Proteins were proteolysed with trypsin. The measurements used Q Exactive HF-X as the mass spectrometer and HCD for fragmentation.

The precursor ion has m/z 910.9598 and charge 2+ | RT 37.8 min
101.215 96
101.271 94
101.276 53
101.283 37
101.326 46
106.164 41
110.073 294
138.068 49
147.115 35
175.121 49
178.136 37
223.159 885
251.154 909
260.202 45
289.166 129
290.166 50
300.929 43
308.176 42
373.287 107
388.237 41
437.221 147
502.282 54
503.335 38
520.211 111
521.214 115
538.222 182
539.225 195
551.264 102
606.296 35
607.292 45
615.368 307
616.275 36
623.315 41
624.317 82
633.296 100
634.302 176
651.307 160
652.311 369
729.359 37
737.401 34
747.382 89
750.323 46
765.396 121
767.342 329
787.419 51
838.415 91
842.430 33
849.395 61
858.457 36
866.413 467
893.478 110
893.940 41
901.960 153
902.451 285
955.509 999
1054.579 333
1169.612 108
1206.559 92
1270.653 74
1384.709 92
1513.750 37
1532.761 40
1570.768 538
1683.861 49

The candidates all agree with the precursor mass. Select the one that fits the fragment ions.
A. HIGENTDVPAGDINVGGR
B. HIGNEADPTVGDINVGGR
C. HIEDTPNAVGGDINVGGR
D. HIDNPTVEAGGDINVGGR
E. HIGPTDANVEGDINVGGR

A

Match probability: 99%
Labelled peaks: 110.073 = immonium H, 175.121 = y1, 223.159 = a2, 251.154 = b2, 289.166 = y3, 290.166 = b3-H2O, 308.176 = b3, 388.237 = y4, 437.221 = b4, 502.282 = y5, 551.264 = b5, 615.368 = y6, 624.317 = a6, 634.302 = b6-H2O, 652.311 = b6, 750.323 = b7-NH3, 767.342 = b7, 787.419 = y8, 838.415 = a8, 842.430 = y17++, 849.395 = b8-NH3, 858.457 = y9, 866.413 = b8, 901.960 = precursor-H2O++, 902.451 = precursor-NH3++, 955.509 = y10, 1054.579 = y11, 1169.612 = y12, 1206.559 = b12, 1270.653 = y13, 1384.709 = y14, 1513.750 = y15, 1532.761 = b15, 1570.768 = y16, 1683.861 = y17